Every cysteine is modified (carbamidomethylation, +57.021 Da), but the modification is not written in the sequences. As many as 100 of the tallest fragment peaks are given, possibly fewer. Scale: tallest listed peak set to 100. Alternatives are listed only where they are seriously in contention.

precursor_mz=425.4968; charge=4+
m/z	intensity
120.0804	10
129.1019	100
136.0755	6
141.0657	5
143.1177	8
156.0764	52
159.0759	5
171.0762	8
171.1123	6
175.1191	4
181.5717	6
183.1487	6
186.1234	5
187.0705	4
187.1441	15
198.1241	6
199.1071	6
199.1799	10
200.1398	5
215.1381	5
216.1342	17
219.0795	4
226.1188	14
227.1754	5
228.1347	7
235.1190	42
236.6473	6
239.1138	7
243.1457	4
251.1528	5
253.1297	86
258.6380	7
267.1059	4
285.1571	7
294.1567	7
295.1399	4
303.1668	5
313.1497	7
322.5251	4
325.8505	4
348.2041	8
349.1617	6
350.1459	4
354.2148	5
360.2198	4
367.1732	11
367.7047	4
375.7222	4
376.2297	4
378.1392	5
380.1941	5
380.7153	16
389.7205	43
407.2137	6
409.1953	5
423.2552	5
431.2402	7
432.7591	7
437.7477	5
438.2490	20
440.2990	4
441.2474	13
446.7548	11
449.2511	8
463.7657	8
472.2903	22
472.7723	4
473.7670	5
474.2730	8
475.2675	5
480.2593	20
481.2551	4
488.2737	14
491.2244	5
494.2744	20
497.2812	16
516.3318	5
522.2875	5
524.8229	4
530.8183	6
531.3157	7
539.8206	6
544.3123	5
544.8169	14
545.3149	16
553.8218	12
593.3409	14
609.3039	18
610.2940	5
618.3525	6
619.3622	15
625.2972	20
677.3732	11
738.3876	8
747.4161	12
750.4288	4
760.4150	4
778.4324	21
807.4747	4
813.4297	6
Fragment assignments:
156.0764	y1
198.1241	b2-H2O
199.1071	b2-NH3
216.1342	b2
235.1190	y2-H2O
253.1297	y2
285.1571	b3-H2O
303.1668	b3
348.2041	int(PIH)
349.1617	y3-H2O
350.1459	y3-NH3
367.1732	y3
437.7477	b8-H2O++
446.7548	b8++
449.2511	int(PIHT)
463.7657	y8-H2O++
472.7723	y8++
480.2593	y4
488.2737	b9-H2O++
497.2812	b9++
544.8169	b10-H2O++
545.3149	b10-H2O++ iso1
553.8218	b10++
593.3409	y5
807.4747	y7
Putative IDs:
1. SKSNKPIHTIILNPH (confidence 99%)
PTMs: none; Calculated monoisotopic mass: 1697.9577 Da; Error: +0.2 ppm; Explained intensity: 36%; Backbone bonds with an ion: 10 of 14; Source protein: Calcium/calmodulin-dependent protein kinase type II subunit delta (CAMK2D, Q13557); Position in protein: 404-418; Organism: Homo sapiens

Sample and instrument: This one is from Homo sapiens. Protease: chymotrypsin. Spectra were recorded on Orbitrap Eclipse using HCD fragmentation.